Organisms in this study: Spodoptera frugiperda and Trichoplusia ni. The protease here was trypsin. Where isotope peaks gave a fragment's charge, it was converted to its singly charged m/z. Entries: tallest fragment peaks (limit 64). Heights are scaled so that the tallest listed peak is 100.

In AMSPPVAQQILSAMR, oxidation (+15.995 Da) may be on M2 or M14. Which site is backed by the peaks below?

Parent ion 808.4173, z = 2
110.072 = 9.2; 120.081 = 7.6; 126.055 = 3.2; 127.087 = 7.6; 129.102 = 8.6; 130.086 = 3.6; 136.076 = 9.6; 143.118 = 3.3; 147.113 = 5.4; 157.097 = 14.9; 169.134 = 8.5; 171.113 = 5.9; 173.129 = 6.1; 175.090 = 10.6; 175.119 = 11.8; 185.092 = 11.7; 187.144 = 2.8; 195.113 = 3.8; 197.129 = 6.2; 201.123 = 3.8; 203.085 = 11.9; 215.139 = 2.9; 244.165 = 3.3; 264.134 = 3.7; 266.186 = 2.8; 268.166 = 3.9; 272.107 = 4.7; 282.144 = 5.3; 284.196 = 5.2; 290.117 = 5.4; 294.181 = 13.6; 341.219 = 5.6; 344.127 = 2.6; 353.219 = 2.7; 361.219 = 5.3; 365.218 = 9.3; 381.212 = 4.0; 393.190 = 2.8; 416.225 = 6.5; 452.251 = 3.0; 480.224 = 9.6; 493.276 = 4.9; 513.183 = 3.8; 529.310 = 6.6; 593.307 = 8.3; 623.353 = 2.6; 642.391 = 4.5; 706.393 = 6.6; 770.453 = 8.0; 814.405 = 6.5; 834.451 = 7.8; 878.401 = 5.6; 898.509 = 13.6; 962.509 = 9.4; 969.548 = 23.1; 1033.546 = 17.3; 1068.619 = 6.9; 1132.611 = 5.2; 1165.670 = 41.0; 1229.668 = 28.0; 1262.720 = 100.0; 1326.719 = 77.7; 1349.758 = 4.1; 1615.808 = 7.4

M14 fits y9 at 1033.546, y11 at 1229.668 and y12 at 1326.719; the alternative, M2, fails to. Modified at M14: AMSPPVAQQILSAM(ox)R.

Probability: 99%
Peak identities:
175.090 → a2
175.119 → y1
203.085 → b2
264.134 → internal SPP-H2O
268.166 → internal PVA
272.107 → b3-H2O
282.144 → internal SPP
290.117 → b3
294.181 → internal PPV
365.218 → internal PPVA
381.212 → internal SPPV
393.190 → y3
416.225 → y4-CH4SO
480.224 → y4
493.276 → internal PPVAQ
529.310 → y5-CH4SO
593.307 → y5
642.391 → y6-CH4SO
706.393 → y6
770.453 → y7-CH4SO
834.451 → y7
898.509 → y8-CH4SO
962.509 → y8
969.548 → y9-CH4SO
1033.546 → y9
1068.619 → y10-CH4SO
1132.611 → y10
1165.670 → y11-CH4SO
1229.668 → y11
1262.720 → y12-CH4SO
1326.719 → y12
1349.758 → y13-CH4SO